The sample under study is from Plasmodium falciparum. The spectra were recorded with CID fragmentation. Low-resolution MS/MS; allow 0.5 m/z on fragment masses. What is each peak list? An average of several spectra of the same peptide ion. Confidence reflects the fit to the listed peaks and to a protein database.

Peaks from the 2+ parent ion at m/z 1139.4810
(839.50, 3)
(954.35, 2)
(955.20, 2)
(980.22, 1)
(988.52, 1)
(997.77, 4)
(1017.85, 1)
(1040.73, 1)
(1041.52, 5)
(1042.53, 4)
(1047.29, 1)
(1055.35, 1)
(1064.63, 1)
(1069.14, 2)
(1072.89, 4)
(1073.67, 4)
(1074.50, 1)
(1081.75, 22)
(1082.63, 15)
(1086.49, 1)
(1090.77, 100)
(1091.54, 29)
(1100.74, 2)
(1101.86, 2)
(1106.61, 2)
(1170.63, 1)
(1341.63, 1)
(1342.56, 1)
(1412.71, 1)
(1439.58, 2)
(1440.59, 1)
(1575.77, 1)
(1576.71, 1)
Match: VSS(+79.97)FSDYNKESDNNSYLTK [low]; else VSSFS(+79.97)DYNKESDNNSYLTK [very low]; else VS(+79.97)SFSDYNKESDNNSYLTK [very low]
The site of the modification is ambiguous.
Marked peaks (top candidate): 839.50: y(7); 954.35: y(8); 997.77: y(17)-H3PO4++; 1041.52: y(9); 1042.53: y(9) isotope; 1090.77: prec-H3PO4++; 1341.63: b(12)-H3PO4; 1342.56: b(12)-H3PO4 isotope; 1439.58: b(12); 1440.59: b(12) isotope